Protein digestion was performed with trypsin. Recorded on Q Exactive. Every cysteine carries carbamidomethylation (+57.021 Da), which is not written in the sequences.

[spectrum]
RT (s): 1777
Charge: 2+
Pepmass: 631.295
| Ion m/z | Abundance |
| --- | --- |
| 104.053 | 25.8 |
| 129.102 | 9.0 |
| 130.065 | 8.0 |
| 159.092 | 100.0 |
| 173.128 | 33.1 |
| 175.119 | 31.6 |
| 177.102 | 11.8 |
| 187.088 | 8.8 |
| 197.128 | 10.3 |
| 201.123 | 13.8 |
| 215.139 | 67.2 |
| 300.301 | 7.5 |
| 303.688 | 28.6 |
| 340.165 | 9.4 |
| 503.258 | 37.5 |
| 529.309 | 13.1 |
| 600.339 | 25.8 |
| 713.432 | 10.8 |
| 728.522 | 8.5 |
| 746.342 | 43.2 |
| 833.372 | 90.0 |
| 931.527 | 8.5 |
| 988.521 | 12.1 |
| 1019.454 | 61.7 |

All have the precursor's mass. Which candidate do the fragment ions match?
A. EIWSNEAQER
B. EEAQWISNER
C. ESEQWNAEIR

Choose A, EIWSNEAQER.

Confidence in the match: 99%
Peaks accounted for:
- 175.119: y(1)
- 503.258: y(4)
- 746.342: y(6)
- 833.372: y(7)
- 1019.454: y(8)
- 215.139: a(2)
- 159.092: W immonium